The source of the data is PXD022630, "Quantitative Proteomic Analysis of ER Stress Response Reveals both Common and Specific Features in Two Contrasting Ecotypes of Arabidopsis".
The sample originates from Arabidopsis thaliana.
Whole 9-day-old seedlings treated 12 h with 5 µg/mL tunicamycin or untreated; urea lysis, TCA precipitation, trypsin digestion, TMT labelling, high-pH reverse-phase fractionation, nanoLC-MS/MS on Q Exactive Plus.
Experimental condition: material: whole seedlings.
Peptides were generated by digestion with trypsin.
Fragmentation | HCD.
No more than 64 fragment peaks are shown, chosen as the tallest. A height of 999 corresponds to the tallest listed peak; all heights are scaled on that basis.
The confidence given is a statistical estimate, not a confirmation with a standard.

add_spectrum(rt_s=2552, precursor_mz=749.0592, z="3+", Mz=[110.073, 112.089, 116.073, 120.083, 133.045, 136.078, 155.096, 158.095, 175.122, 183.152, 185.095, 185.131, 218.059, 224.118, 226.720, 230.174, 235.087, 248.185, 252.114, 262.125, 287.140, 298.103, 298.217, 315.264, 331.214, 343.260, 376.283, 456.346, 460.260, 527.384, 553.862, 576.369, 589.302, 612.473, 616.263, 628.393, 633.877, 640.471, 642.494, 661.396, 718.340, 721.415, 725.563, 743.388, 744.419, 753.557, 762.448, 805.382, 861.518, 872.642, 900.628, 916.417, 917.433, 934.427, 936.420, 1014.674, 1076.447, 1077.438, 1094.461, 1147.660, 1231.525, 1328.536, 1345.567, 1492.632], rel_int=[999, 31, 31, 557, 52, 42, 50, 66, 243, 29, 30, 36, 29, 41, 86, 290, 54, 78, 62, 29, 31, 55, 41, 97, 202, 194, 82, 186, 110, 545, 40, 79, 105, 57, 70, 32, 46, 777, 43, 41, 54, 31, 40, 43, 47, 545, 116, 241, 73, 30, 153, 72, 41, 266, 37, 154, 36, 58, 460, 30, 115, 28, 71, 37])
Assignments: 175.122 -> y1 +R, 331.214 -> y3 +GV, 460.260 -> y4 +E, 589.302 -> y5 +E, 805.382 -> y7 +SE, 934.427 -> y8 +E, 1094.461 -> y9 +C[Carbamidomethyl], 1231.525 -> y10 +H, 616.263 -> y10(2+), 1345.567 -> y11 +N, 1492.632 -> y12 +F, 343.260 -> b1 +[TMT6plex]-I, 456.346 -> b2 +L, 527.384 -> b3 +A, 640.471 -> b4 +L, 753.557 -> b5 +L, 900.628 -> b6 +F, 1014.674 -> b7 +N, 576.369 -> b8(2+) +H, 158.095 -> y1-17, 916.417 -> y8-18, 1076.447 -> y9-18, 1077.438 -> y9-17, 1328.536 -> y11-17, 315.264 -> a1, 612.473 -> a4, 725.563 -> a5, 872.642 -> a6, 743.388 -> precursor-17(3+), 185.131 -> internal LA, 224.118 -> internal NH-28, 252.114 -> internal NH, 262.125 -> internal FN, 298.103 -> internal HC[Carbamidomethyl], 298.217 -> internal LAL, 110.073 -> immonium H, 112.089 -> immonium R-17, 120.083 -> immonium F, 133.045 -> immonium C(cam), 230.174 -> tag ion, 917.433 -> y8-18 isotope
First choice: [TMT6plex]-ILALLFNHC[Carbamidomethyl]ESEEEGVR (0.99)
Modifications: a TMT 6/10/11-plex tag on the N-terminus and carbamidomethylation on C9; Elemental formula: C95[13C]4H158N25[15N]O31S; Calculated mass: 2244.1412 Da; Precursor mass error: +6.5 ppm; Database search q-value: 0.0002; Order taken from the database: S11-E12, G15-V16